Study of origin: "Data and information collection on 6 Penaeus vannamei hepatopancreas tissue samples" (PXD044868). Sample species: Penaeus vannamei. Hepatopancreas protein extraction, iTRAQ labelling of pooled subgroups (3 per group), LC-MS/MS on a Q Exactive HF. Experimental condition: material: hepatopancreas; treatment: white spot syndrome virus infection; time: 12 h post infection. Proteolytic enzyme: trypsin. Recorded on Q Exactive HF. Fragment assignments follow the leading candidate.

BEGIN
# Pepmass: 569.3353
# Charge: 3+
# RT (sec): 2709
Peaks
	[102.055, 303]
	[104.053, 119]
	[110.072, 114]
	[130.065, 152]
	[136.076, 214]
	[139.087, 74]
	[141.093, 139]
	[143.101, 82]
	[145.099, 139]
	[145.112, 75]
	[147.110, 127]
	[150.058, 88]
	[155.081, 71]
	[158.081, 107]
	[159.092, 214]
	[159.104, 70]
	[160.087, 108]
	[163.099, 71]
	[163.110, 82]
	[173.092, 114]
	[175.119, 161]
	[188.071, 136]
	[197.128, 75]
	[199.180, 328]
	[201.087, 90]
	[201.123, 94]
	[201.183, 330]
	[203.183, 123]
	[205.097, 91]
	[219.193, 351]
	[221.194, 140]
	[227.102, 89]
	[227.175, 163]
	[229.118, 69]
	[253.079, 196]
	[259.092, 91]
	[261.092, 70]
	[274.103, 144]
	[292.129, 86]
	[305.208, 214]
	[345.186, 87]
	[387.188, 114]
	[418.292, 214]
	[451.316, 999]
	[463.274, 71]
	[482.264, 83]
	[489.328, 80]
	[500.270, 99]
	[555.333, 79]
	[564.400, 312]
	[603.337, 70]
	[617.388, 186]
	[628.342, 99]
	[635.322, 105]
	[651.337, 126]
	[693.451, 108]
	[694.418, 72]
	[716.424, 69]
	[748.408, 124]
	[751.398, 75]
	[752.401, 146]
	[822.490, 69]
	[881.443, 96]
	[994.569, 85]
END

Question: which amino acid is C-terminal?
Lysine [K].

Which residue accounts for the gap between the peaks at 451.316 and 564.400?
The gap equals 113.084 and corresponds to leucine or isoleucine (L/I), which has a residue mass of 113.084.

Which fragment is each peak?
451.316 = y1, 564.400 = y2, 693.451 = y3, 822.490 = y4, 994.569 = y6, 227.175 = b2, 500.270 = b5, 482.264 = b5-H2O, 694.418 = b7-H2O, 199.180 = a2, 274.103 = internal-SAD, 387.188 = internal-LSAD, 102.055 = Imm-E

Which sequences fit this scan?
1. ILSADLVTAEELK[iTRAQ8plex] (prob. 0.99)

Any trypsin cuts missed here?
None were missed.

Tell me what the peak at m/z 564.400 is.
m/z 564.400 = y2; the last 2 residues (LK), charge 1+.